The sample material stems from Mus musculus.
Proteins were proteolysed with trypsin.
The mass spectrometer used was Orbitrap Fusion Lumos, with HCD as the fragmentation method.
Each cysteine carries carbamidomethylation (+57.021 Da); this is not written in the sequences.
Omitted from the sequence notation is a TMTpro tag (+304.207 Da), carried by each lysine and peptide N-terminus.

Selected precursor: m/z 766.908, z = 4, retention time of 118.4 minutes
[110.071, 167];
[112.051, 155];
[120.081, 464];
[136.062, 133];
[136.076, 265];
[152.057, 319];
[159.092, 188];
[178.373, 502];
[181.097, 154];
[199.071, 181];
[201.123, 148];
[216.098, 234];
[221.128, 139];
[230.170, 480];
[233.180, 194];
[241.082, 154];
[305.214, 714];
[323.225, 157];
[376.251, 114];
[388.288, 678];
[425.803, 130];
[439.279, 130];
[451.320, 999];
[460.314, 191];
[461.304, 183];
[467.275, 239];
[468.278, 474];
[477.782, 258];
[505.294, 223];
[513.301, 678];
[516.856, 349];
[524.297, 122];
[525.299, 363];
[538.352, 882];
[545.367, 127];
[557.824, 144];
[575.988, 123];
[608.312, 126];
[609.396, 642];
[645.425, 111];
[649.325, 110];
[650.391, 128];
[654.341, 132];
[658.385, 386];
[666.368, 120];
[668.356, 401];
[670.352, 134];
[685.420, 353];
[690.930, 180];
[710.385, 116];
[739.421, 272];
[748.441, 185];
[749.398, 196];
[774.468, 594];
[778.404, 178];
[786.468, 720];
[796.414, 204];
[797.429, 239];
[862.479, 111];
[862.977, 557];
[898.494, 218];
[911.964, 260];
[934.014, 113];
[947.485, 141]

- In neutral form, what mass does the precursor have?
  Computed: 3063.603 Da. Method: (m/z − 1.00728) × 4.

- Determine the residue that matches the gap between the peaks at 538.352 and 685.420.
  The interval measures 147.068 and matches phenylalanine (F), residue mass 147.068.

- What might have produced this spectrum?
  KLS[Phospho]IGQYDNDAASQVTFSK [99%]

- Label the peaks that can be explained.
  120.081 = Imm-F, 136.076 = Imm-Y, 201.123 = internal-VT, 216.098 = internal-SQ, 305.214 = whole tag, 425.803 = b2^2, 451.320 = y1, 460.314 = b3-98^2, 516.856 = b4-98^2, 538.352 = y2, 545.367 = b5-98^2, 609.396 = b6-98^2, 658.385 = b6^2, 685.420 = y3, 690.930 = b7-98^2, 748.441 = b8-98^2, 786.468 = y4, 797.429 = b8^2, 862.977 = b10-98^2, 898.494 = b11-98^2, 911.964 = b10^2, 934.014 = b12-98^2, 947.485 = b11^2

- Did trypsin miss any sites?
  Missed cleavages: 1; C-terminal to K1.